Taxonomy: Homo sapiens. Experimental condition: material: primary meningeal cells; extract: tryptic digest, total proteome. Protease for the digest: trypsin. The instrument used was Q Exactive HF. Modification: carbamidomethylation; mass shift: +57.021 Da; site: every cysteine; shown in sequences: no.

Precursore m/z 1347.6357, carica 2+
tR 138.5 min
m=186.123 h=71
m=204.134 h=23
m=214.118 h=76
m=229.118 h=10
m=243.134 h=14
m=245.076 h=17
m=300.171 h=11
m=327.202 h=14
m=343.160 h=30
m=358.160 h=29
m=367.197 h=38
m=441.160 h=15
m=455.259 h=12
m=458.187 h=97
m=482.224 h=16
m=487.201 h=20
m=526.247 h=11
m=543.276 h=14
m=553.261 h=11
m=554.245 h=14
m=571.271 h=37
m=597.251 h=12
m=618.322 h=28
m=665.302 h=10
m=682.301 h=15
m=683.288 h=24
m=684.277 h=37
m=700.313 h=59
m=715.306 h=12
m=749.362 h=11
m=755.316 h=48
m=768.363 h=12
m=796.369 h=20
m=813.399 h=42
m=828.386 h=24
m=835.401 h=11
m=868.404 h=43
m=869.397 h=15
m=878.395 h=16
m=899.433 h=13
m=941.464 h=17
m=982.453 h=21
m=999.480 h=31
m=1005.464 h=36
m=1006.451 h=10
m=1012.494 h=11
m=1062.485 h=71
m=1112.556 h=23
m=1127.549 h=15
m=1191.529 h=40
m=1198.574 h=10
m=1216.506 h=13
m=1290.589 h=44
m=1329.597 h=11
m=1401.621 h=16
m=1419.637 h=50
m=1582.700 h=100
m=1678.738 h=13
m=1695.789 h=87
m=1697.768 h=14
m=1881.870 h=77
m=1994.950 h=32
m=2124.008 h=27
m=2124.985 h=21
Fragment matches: 204.134 [y2] | 367.197 [y3] | 482.224 [y4] | 597.251 [y5] | 684.277 [y6] | 755.316 [y7] | 868.404 [y8] | 1005.464 [y9] | 1062.485 [y10] | 1191.529 [y11] | 1290.589 [y12] | 1419.637 [y13] | 1582.700 [y14] | 1695.789 [y15] | 1881.870 [y16] | 1994.950 [y17] | 2124.008 [y18] | 214.118 [b2] | 343.160 [b3] | 458.187 [b4] | 571.271 [b5] | 700.313 [b6] | 813.399 [b7] | 999.480 [b8] | 1112.556 [b9] | 1401.621 [y13-H2O] | 441.160 [b4-NH3] | 553.261 [b5-H2O] | 554.245 [b5-NH3] | 682.301 [b6-H2O] | 683.288 [b6-NH3] | 796.369 [b7-NH3] | 982.453 [b8-NH3] | 186.123 [a2] | 543.276 [a5] | 229.118 [internal-VE] | 243.134 [internal-IE] | 245.076 [internal-ED] | 300.171 [internal-LW] | 358.160 [internal-EDI] | 487.201 [internal-EDIE]
Likeliest peptide: NVEDIELWLYEVEGHLASDDYGK (high)
Chemical formula: C121H176N28O42
Monoisotopic mass: 2693.2497 Da
Precursor error: +2.7 ppm
Share of listed intensity explained: 82%
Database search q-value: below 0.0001
From protein: Spectrin alpha chain, non-erythrocytic 1 (SPTAN1, Q13813)
Observed mass: 2693.257 Da